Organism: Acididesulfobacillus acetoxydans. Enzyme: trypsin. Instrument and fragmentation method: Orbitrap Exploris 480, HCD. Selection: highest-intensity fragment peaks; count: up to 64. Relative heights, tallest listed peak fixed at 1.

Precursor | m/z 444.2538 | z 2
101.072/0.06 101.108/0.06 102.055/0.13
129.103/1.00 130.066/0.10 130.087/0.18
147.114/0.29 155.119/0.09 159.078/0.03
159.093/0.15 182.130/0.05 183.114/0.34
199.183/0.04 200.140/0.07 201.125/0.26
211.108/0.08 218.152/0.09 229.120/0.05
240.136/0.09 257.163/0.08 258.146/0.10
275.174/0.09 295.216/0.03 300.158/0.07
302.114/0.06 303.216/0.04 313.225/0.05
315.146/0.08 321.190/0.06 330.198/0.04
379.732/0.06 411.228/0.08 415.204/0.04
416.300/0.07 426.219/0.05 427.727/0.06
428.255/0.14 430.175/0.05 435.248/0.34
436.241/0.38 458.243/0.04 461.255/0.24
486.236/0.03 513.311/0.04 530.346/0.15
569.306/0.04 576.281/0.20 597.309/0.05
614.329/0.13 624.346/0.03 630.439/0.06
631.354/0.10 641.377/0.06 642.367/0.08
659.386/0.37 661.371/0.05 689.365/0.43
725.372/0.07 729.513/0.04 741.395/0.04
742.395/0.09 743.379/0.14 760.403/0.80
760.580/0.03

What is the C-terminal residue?
Lysine, i.e. K.

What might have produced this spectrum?
EVENLRK [confident, 99%]

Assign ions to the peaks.
- y_1-H2O, 129.10
- y_5, 659.39
- prec-H2O²⁺, 435.25
- y_1, 147.11
- a_2, 201.13
- y_1-NH3, 130.09
- y_4, 530.35
- a_1, 102.06
- y_5-NH3, 642.37
- b_2-H2O, 211.11
- y_4-NH3²⁺, 257.16
- y_3, 416.30
- y_5-H2O²⁺, 321.19
- y_6²⁺, 379.73
- y_5-H2O, 641.38
- immonium K, 101.11
- b_2, 229.12
- y_5²⁺, 330.20
- y_2, 303.22
- b_6, 741.40

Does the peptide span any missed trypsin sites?
Missed after R6; count 1.

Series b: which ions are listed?
b2 and b6.